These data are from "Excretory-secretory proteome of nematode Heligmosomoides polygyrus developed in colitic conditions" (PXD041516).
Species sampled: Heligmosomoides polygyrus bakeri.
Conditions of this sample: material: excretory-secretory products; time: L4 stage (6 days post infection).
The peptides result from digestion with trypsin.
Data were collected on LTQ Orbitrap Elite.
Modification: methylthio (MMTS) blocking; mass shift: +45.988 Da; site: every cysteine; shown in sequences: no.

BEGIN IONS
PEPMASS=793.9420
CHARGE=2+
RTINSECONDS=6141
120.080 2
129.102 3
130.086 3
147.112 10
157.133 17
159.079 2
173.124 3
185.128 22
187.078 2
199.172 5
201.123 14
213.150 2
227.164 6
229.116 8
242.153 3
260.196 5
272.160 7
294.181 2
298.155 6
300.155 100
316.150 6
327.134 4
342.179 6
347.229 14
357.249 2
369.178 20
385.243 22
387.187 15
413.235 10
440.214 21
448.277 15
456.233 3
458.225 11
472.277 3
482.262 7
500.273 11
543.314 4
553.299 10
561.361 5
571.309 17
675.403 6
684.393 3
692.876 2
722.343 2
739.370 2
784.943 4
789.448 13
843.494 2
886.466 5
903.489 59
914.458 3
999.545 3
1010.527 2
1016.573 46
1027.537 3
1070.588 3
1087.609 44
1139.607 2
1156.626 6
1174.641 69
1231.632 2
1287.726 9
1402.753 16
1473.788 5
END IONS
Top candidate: IADLSAINNNLTSIK
Match confidence: firm, 99%
Modifications: none
Elemental formula: C68H119N19O24
Calculated mass: 1585.8675 Da
Bonds covered: 14 of 14
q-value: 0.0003
Taxon: Heligmosomoides polygyrus
Precursor neutral mass: 1585.869 Da
Order taken from the database: none
Marked peaks:
b3 300.16
y11 1174.64
y8 903.49
y9 1016.57
y10 1087.61
b2 185.13
a4 385.24
a2 157.13
b6 571.31
y13 1402.75
y4 448.28
ADLS internal 387.19
y3 347.23
LS internal 201.12
y7 789.45
b5 500.27
y1 147.11
b6-H2O 553.30
b4 413.24
y12 1287.73
DL internal 229.12
a3 272.16
b5-H2O 482.26
y11-H2O 1156.63
DLS internal 316.15
INN internal 342.18
y6 675.40
y14 1473.79
y5 561.36
y8-NH3 886.47
y2 260.20
a6 543.31
prec-H2O++ 784.94
y9-NH3 999.55
b7 684.39
a5 472.28
y1-NH3 130.09
y10-NH3 1070.59
y1-H2O 129.10
y13-H2O++ 692.88
b11 1139.61